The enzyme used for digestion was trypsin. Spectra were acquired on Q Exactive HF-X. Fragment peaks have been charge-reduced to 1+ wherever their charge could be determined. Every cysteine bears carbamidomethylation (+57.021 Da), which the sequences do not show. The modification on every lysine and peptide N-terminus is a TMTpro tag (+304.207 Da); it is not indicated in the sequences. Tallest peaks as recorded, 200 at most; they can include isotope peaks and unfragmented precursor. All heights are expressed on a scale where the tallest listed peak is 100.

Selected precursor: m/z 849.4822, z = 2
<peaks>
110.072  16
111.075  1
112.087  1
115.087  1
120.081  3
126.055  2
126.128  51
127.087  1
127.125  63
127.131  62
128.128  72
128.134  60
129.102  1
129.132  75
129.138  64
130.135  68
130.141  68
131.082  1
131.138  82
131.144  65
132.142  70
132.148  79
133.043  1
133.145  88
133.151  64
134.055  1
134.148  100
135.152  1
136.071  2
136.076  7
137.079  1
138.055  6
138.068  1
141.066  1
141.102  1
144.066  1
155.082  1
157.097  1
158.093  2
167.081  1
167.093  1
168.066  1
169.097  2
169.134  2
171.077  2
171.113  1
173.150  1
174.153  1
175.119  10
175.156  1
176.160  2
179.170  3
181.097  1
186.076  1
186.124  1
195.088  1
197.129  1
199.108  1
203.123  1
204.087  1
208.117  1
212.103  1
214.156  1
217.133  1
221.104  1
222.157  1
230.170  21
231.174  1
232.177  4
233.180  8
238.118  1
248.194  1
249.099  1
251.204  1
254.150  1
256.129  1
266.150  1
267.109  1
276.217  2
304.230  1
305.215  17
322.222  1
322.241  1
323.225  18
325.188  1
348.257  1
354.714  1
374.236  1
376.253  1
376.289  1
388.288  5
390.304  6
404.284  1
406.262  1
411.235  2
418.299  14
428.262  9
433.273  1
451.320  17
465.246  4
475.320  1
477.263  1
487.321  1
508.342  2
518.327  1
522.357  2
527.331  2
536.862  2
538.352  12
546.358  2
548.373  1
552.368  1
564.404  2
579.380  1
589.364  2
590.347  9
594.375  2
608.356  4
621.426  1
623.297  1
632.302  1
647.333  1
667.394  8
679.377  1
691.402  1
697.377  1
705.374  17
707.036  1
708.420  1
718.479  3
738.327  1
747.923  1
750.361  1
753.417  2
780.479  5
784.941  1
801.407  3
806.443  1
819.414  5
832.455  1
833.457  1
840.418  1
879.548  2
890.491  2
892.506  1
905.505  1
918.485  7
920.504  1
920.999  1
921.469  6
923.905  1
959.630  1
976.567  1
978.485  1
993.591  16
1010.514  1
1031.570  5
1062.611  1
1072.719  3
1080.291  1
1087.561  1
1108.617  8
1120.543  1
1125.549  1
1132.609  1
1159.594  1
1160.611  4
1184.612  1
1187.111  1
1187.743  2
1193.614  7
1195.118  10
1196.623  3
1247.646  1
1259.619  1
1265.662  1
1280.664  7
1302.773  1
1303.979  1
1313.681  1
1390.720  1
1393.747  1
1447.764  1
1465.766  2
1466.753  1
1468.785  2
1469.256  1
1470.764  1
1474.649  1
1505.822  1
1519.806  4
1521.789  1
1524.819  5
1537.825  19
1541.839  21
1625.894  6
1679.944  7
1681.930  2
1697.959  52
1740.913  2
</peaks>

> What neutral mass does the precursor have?
Result 1696.950 Da; calc: (m/z − 1.00728) × 2.

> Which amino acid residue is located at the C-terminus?
K, lysine.

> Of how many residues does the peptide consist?
Residue count: 10.

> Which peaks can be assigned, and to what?
451.32	y1 +K
538.35	y2 +S
667.39	y3 +E
780.48	y4 +I
879.55	y5 +V
993.59	y6 +N
1108.62	y7 +N(deam)
1280.66	y9 +GD
418.30	b1 +I
475.32	b2 +G
590.35	b3 +D
705.37	b4 +N(deam)
819.41	b5 +N
918.49	b6 +V
1031.57	b7 +I
1160.61	b8 +E
1247.65	b9 +S
976.57	y6-NH3
801.41	b5-H2O
390.30	a1
890.49	a6
1697.96	precursor
305.22	whole tag
126.13	reporter
127.13	reporter
127.13	reporter
128.13	reporter
128.13	reporter
129.13	reporter
129.14	reporter
130.14	reporter
130.14	reporter
131.14	reporter
131.14	reporter
132.14	reporter
132.15	reporter
133.15	reporter
133.15	reporter
134.15	reporter
135.15	reporter

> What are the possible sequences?
IGDN(deam)NVIESK
Estimated probability: 99%

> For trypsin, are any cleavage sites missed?
No site was missed.

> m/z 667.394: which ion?
m/z 667.394 is y3: the last 3 residues (ESK), charge 1+.

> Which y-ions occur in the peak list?
y1, y2, y3, y4, y5, y6, y7 and y9.